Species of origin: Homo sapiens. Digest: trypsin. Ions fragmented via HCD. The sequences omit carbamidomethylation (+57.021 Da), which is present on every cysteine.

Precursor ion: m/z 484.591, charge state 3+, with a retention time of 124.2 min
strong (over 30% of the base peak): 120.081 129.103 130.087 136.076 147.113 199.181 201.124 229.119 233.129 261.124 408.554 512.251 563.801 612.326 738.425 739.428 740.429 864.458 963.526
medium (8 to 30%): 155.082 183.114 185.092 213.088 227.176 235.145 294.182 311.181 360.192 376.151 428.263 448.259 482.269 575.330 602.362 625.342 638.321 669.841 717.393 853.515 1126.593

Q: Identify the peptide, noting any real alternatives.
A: {"IDPYVFDREGLK": 0.99}

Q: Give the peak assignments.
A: y1 (147.113), y5 (602.362), y6 (717.393), y7 (864.458), y8 (963.526), y8++ (482.269), y9 (1126.593), y9++ (563.801), y10++ (612.326), y10+++ (408.554), y11++ (669.841), b2 (229.119), y1-H2O (129.103), y1-NH3 (130.087), a2 (201.124), internal DP-CO (185.092), internal DP (213.088), internal PY-CO (233.129), internal PY (261.124), internal PYV (360.192), internal DPY (376.151), immonium F (120.081), immonium Y (136.076)